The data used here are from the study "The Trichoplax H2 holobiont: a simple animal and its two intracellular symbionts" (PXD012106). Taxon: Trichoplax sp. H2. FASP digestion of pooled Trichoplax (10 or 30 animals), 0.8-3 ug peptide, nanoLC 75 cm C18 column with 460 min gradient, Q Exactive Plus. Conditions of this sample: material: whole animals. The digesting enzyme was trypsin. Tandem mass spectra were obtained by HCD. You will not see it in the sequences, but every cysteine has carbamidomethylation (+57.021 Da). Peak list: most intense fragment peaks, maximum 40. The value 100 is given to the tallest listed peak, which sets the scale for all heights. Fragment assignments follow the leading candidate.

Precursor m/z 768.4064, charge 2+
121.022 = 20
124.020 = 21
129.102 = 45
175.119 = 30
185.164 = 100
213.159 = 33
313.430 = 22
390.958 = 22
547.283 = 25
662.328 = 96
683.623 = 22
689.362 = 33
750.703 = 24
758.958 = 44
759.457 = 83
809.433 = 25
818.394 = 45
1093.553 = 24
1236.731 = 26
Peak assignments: a2 185.164, y11(2+) 662.328, y7 818.394, b2 213.159, y6 689.362, y1 175.119, y9(2+) 547.283, y9 1093.553
Hits:
1) LVTEFKESENIAR, probability 90%
Modified residues: none | Chemical formula: C67H110N18O23 | Precursor mass error: -0.6 ppm | Intensity explained: 52% | Source protein: Staphylococcal nuclease domain-containing protein 1 (TRIADDRAFT_49990, B3RRQ5)